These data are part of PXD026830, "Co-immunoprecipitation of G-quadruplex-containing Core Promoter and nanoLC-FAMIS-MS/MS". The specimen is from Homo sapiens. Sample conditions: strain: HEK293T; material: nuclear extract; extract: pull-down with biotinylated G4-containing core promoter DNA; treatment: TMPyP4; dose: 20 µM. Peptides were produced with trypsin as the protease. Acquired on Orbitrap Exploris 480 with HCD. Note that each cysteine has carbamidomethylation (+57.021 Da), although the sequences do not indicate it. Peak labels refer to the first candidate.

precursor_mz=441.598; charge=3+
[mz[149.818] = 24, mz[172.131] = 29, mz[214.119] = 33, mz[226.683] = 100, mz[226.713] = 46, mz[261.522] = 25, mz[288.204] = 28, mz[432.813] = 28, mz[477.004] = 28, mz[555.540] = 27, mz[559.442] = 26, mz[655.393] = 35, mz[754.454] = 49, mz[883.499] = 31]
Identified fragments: 288.204 [y2+ +LR], 655.393 [y7+], 754.454 [y8+ +V], 883.499 [y9+ +E], 214.119 [b2+ +VN]
Interpretation: VNILEVAS(-h2o)GAVLR (prob. 35%) or another sequence or form (prob. 65%)
Precursor neutral mass: 1321.772 Da